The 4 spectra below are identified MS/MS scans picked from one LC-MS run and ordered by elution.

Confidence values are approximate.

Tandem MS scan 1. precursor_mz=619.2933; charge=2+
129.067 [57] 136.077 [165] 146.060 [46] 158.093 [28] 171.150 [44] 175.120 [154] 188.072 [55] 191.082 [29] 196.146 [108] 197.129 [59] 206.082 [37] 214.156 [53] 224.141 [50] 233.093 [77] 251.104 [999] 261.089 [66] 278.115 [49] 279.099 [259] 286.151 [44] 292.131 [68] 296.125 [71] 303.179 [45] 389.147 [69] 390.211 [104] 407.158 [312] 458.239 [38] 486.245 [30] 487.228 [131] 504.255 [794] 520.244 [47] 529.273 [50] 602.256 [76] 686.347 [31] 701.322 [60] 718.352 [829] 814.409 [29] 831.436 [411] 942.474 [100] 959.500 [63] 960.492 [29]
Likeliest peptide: DYQIVDNSQR
Estimated confidence: probable
Molecular formula: C51H80N16O20
Calculated mass: 1236.5735 Da
Share of listed intensity explained: 85%
Bonds covered: 7 of 9
Protein's organism: Homo sapiens
Marked peaks: 175.120 = y1 | 303.179 = y2 | 390.211 = y3 | 504.255 = y4 | 718.352 = y6 | 831.436 = y7 | 959.500 = y8 | 279.099 = b2 | 407.158 = b3 | 520.244 = b4 | 158.093 = y1-17 | 286.151 = y2-17 | 486.245 = y4-18 | 487.228 = y4-17 | 602.256 = y5-17 | 701.322 = y6-17 | 814.409 = y7-17 | 942.474 = y8-17 | 261.089 = b2-18 | 389.147 = b3-18 | 251.104 = a2 | 292.131 = internal YQ | 136.077 = imm. Y

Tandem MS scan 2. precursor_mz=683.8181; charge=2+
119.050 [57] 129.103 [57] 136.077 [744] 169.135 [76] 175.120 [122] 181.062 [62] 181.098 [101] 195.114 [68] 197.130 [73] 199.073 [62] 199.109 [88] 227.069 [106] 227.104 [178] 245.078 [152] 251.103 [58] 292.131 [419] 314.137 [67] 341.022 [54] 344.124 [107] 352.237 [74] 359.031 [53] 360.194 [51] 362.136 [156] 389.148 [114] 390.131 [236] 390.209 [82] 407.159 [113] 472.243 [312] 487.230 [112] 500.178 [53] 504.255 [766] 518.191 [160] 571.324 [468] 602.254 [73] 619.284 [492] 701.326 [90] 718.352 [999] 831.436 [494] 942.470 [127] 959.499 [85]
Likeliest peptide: EDYQIVDNSQR
Estimated confidence: secure
Molecular formula: C56H87N17O23
Calculated mass: 1365.6161 Da
Share of listed intensity explained: 69%
Bonds covered: 8 of 10
Protein's organism: Homo sapiens
Marked peaks: 175.120 = y1 | 390.209 = y3 | 504.255 = y4 | 619.284 = y5 | 718.352 = y6 | 831.436 = y7 | 959.499 = y8 | 245.078 = b2 | 487.230 = y4-17 | 602.254 = y5-17 | 701.326 = y6-17 | 942.470 = y8-17 | 227.069 = b2-18 | 390.131 = b3-18 | 518.191 = b4-18 | 292.131 = internal YQ | 407.159 = internal DYQ | 136.077 = imm. Y

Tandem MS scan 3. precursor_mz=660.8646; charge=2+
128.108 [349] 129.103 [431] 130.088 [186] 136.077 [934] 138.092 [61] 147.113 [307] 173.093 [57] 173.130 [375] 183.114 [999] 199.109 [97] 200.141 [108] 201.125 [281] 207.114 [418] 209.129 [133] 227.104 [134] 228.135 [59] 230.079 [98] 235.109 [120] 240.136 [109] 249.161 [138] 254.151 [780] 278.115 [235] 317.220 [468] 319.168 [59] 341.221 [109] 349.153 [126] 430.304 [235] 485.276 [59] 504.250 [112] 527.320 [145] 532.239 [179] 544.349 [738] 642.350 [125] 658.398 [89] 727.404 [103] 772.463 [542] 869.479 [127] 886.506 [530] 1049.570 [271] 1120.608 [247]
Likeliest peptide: VTAYNIN[Deamidated]NIGIK
Estimated confidence: probable
Molecular formula: C59H97N15O19
Calculated mass: 1319.7085 Da
Share of listed intensity explained: 85%
Bonds covered: 8 of 11
Protein's organism: Homo sapiens
Marked peaks: 147.113 = y1 | 317.220 = y3 | 430.304 = y4 | 544.349 = y5 | 772.463 = y7 | 886.506 = y8 | 1049.570 = y9 | 1120.608 = y10 | 201.125 = b2 | 129.103 = y1-18 | 130.088 = y1-17 | 527.320 = y5-17 | 642.350 = y6-17 | 869.479 = y8-17 | 183.114 = b2-18 | 254.151 = b3-18 | 532.239 = b5-17 | 173.130 = a2 | 173.093 = internal TA | 200.141 = internal NI-28 | 207.114 = internal AY-28 | 228.135 = internal NI | 230.079 = internal N[Deamidated]N | 235.109 = internal AY | 278.115 = internal YN | 349.153 = internal AYN | 136.077 = imm. Y

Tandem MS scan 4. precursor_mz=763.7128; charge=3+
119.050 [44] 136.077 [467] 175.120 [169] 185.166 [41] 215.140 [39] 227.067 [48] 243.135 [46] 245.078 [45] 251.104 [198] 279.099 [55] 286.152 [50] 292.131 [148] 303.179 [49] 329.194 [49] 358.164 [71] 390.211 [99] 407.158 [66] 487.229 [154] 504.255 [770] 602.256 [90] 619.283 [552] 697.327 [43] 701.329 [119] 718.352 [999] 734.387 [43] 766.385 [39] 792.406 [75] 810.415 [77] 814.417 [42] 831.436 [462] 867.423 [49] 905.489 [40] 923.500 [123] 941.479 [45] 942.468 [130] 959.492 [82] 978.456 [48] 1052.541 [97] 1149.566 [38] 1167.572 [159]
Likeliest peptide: ATQTGHTLLEDYQIVDNSQR
Estimated confidence: secure
Molecular formula: C96H153N29O36
Calculated mass: 2288.1033 Da
Share of listed intensity explained: 95%
Bonds covered: 13 of 19
Protein's organism: Homo sapiens
Marked peaks: 175.120 = y1 | 303.179 = y2 | 390.211 = y3 | 504.255 = y4 | 619.283 = y5 | 718.352 = y6 | 831.436 = y7 | 959.492 = y8 | 697.327 = b7 | 810.415 = b8 | 923.500 = b9 | 1052.541 = b10 | 1167.572 = b11 | 286.152 = y2-17 | 487.229 = y4-17 | 602.256 = y5-17 | 701.329 = y6-17 | 814.417 = y7-17 | 941.479 = y8-18 | 942.468 = y8-17 | 792.406 = b8-18 | 905.489 = b9-18 | 1149.566 = b11-18 | 215.140 = internal TL | 227.067 = internal ED-18 | 243.135 = internal LE | 245.078 = internal ED | 251.104 = internal DY-28 | 279.099 = internal DY | 292.131 = internal YQ | 358.164 = internal LED | 407.158 = internal DYQ | 136.077 = imm. Y

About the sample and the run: The biological source of the sample is Homo sapiens. Frag. method: HCD.